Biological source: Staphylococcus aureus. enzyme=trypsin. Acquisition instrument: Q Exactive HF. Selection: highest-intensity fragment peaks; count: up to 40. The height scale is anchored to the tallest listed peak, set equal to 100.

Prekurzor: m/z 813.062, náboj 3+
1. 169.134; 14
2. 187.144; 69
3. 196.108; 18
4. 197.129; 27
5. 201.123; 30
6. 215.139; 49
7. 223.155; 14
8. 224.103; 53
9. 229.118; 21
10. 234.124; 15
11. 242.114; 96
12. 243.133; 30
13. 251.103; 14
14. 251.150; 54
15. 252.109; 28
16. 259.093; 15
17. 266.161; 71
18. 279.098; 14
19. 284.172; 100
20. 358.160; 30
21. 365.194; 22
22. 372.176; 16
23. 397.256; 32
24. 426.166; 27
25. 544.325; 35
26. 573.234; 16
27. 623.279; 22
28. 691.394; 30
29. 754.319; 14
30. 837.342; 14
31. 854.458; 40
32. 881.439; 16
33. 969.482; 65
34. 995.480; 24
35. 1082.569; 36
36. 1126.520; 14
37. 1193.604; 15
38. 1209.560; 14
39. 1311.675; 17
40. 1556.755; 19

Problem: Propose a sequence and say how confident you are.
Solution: GTTLEEIHNMTQIDYFFLHK
Assignment confidence: 90%

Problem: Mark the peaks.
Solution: 284.17 y2; 242.11 b3-H2O; 266.16 y2-H2O; 187.14 internal TL-CO; 969.48 y7; 251.15 internal IH; 215.14 internal TL; 854.46 y6; 1082.57 y8; 544.33 y4; 397.26 y3; 243.13 internal LE; 201.12 internal ID-CO; 691.39 y5; 252.11 internal HN; 197.13 internal TL-H2O; 426.17 internal DYF; 995.48 b9; 365.19 internal IHN; 229.12 internal ID; 1556.76 y12; 1311.68 y10; 573.23 internal DYFF; 881.44 b8; 372.18 internal LEE; 259.09 internal EE; 1193.60 y9-NH3; 1126.52 b10; 223.16 internal IH-CO; 279.10 internal DY; 251.10 internal DY-CO; 1209.56 b11-H2O